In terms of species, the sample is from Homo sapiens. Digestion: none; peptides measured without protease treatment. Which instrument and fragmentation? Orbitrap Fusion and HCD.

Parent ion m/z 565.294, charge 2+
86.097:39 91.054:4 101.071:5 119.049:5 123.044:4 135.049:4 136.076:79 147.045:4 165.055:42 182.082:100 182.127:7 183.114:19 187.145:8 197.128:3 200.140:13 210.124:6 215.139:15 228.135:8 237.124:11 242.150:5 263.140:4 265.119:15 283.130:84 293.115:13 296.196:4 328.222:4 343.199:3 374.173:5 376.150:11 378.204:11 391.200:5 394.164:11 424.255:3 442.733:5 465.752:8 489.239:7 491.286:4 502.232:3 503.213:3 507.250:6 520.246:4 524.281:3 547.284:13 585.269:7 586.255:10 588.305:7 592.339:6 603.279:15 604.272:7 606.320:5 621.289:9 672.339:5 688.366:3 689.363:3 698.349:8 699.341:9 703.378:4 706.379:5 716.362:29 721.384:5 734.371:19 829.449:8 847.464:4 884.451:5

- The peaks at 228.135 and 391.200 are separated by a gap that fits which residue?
  With a residue mass of 163.063, tyrosine (Y) matches the gap of 163.065.

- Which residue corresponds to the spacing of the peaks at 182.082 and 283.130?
  Delta = 101.048; match: threonine (T) (residue mass 101.048).

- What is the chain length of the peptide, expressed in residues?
  9 residues long.

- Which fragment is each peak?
  y1+ +Y (182.082) | y2+ +T (283.130) | b2+ +QV (228.135) | b3+ +Y (391.200) | b4+ +E (520.246) | b5+ +T (621.289) | b6+ +L (734.371) | b7+ +L (847.464) | y2-H2O+ (265.119) | y3-H2O+ (378.204) | y4-H2O+ (491.286) | y5-H2O+ (592.339) | y6-H2O+ (721.384) | y7-H2O+ (884.451) | b2-H2O+ (210.124) | b3-NH3+ (374.173) | b4-H2O+ (502.232) | b4-NH3+ (503.213) | b5-H2O+ (603.279) | b6-H2O+ (716.362) | b7-H2O+ (829.449) | a1+ (101.071) | a2+ (200.140) | a6+ (706.379) | int(TL-CO) (187.145) | int(TL-H2O) (197.128) | int(TL) (215.139) | int(VY) (263.140) | int(YE) (293.115) | int(TLL) (328.222) | int(YET-H2O) (376.150) | int(YET) (394.164) | int(YETL) (507.250) | Imm-L/I (86.097) | Imm-Y (136.076)

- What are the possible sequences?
  QVYETLLTY, confident

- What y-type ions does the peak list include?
  y1 and y2.